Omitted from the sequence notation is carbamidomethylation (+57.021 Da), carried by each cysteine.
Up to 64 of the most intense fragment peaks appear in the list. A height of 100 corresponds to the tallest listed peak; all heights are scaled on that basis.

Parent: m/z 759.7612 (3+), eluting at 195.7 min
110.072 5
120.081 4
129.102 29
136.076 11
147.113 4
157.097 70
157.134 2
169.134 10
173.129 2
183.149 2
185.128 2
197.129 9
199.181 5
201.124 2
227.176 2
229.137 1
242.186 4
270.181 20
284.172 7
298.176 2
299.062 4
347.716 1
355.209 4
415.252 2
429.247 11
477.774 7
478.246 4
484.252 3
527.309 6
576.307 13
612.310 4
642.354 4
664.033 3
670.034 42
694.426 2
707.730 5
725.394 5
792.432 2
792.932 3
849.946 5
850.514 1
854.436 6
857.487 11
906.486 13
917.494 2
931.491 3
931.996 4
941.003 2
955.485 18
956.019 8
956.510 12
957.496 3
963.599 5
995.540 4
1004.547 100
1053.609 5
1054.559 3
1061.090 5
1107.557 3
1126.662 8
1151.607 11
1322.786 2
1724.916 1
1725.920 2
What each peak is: y1 147.113; y2 284.172; y3 355.209; y4 484.252; y5 612.310; y6 725.394; y7 854.436; y8 955.485; y8(2+) 478.246; y9 1054.559; y10 1151.607; y10(2+) 576.307; y13(2+) 792.432; y14(2+) 849.946; y15(2+) 906.486; y16(2+) 956.019; y17(2+) 1004.547; y17(3+) 670.034; y18(2+) 1061.090; y18(3+) 707.730; b1 157.097; b2 270.181; b7 850.514; b8 963.599; b9 1126.662; b11 1322.786; y17-H2O(2+) 995.540; a1 129.102; a2 242.186; PV-CO internal 169.134; VT-CO internal 173.129; PV internal 197.129; VT internal 201.124; PVT internal 298.176; PVLDRI internal 694.426; immonium H 110.072; immonium Y 136.076; y13(2+) M+1 792.932
Likeliest peptide: (carb)-LLPVLDRIYPVTEIQEAHK
ID confidence: very high
Modified residues: carbamylation on the N-terminus
Formula: C104H169N27O30
Monoisotopic mass: 2276.2529 Da
Error: +3.9 ppm
Protein: Quinone oxidoreductase PIG3 (TP53I3, Q53FA7)
Position in protein: 297-315
Order taken from the database: none

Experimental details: Species sampled: Homo sapiens. Recorded for this sample: material: cells; strain: 143B.TK- and its rho0 derivative (mixed); method: SILAC labelling, Q Exactive; silac mix: rho0 cells versus parental 143B.TK- cells. For digestion, trypsin was used. How were the ions fragmented? By HCD.